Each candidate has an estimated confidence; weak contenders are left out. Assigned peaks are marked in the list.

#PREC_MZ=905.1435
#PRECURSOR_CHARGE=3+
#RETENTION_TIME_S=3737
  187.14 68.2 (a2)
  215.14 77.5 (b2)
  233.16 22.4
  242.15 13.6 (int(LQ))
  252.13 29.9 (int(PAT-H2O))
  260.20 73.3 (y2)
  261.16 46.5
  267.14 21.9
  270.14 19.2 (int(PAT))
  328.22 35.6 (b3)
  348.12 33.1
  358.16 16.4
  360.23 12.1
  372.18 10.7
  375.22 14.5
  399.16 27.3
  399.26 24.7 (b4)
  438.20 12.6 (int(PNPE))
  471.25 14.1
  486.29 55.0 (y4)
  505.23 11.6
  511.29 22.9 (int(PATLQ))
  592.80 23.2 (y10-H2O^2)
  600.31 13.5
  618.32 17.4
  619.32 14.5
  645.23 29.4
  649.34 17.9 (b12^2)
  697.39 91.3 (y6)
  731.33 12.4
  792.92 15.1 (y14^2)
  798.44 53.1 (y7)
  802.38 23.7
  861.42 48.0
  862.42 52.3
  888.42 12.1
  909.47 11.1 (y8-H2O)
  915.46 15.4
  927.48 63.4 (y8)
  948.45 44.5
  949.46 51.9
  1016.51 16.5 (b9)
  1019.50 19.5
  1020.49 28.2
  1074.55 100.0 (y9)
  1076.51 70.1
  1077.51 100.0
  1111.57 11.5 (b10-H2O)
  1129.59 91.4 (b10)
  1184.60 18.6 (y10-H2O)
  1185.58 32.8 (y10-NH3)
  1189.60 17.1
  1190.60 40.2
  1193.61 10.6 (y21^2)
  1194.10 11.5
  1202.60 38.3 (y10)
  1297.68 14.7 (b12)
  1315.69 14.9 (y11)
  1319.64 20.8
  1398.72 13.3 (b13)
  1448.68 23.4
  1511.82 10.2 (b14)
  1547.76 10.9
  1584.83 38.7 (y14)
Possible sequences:
#1 TIIAMENDKIPATLQFETPNPEIK [99%]
Modified residues: none | Chemical formula: C121H197N29O39S | Calculated mass: 2712.4044 Da | Precursor error: +1.6 ppm | Backbone bonds with an ion: 14 of 23 | Protein's organism: Psylliodes chrysocephalus
Probable co-eluting peptide: IFVEELGASPDNNVFR (2+, m/z 903.95): 261.16 (b2) | 360.23 (b3) | 861.42 (y7) | 948.45 (y8) | 1019.50 (y9) | 1076.51 (y10) | 1189.60 (y11)

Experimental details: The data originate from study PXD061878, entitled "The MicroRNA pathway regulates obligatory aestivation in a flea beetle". Species of origin: Psylliodes chrysocephalus. Peptides were generated by digestion with trypsin. Instrument: Q Exactive, HCD.